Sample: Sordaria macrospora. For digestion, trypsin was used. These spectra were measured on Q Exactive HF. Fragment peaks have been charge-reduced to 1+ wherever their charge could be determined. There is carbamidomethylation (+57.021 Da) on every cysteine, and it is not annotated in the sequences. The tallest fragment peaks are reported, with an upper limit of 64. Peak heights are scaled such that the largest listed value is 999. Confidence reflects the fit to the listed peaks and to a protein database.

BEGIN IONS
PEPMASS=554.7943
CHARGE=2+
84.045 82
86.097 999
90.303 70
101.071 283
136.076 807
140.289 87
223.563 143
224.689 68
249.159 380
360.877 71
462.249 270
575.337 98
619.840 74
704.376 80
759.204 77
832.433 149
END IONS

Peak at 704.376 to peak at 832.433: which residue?
Taking the difference yields 128.057, in agreement with glutamine (Q), residue mass 128.059.

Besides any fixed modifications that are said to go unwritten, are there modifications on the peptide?
No.

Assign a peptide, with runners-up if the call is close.
  LYQELGMVR - almost certain, 99%

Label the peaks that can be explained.
86.10 [immonium L/I], 136.08 [immonium Y], 249.16 [a2], 101.07 [immonium Q], 462.25 [y4], 832.43 [y7], 575.34 [y5], 84.05 [immonium E-H2O], 704.38 [y6]

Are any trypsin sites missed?
Zero.

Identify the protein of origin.
FmHP protein (SMACR_07840, A0A8S8ZLP4), residues 193 to 201.